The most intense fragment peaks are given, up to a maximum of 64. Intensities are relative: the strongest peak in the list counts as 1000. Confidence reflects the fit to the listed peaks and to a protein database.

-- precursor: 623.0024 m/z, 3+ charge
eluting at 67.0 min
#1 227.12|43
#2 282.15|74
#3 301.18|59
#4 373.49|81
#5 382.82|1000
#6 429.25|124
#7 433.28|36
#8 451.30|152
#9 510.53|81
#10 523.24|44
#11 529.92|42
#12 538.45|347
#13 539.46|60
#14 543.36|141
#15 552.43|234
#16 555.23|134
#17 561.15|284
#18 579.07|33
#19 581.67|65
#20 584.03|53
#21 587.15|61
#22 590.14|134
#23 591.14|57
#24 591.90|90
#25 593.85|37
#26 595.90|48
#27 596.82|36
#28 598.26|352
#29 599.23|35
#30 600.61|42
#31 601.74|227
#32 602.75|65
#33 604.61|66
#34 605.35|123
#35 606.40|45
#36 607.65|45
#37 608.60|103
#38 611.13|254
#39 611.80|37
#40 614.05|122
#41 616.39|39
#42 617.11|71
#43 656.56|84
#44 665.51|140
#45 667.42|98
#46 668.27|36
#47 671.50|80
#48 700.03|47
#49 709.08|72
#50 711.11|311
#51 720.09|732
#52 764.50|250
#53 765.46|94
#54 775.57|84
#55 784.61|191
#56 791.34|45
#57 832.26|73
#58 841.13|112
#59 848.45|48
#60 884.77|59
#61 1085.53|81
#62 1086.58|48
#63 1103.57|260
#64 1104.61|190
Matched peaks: [(451.30, "y1+"), (538.45, "y2+"), (667.42, "y3+"), (764.50, "y4+"), (382.82, "y4++"), (510.53, "y7++"), (671.50, "y10++"), (720.09, "y11++"), (784.61, "y12++"), (841.13, "y13++"), (561.15, "y13+++"), (590.14, "y14+++"), (429.25, "b4+"), (791.34, "b7+"), (1103.57, "b11+"), (552.43, "b11++"), (665.51, "b13++"), (709.08, "b14++"), (593.85, "y9-H2O++"), (711.11, "y11-H2O++"), (775.57, "y12-H2O++"), (282.15, "b3-H2O+"), (1085.53, "b11-H2O+"), (543.36, "b11-H2O++"), (591.90, "b12-H2O++"), (656.56, "b13-H2O++"), (539.46, "y2+ isotope"), (668.27, "y3+ isotope"), (765.46, "y4+ isotope"), (1104.61, "b11+ isotope")]
Match: VSLEPHQGPGTPESK[+304.2071]
Reliability: confident
Lower-ranked matches: none found
PTMs: a TMTpro tag on K15
Calculated monoisotopic mass: 1865.9808 Da
Share of listed intensity explained: 68%
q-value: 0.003
Protein match: Nuclear mitotic apparatus protein 1 (NUMA1, Q14980)
Position in protein: 1990-2004
Order not shown by the fragments: H6-Q7, P9-T11

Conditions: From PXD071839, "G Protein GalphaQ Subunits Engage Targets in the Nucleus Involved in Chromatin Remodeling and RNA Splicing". Sample source (organism): Homo sapiens. Sample conditions: strain: HEK293A; material: cells; extract: streptavidin pulldown of biotinylated proteins; multiplexed conditions: Galphaq(Q209L)-TurboID, Galphaq(wild type)-TurboID, TurboID-CaaX control. Protease: trypsin. The peptide ions were fragmented by CID; the mass spectrometer was Orbitrap Fusion. Fragment masses are of low resolution, good to about 0.5 m/z.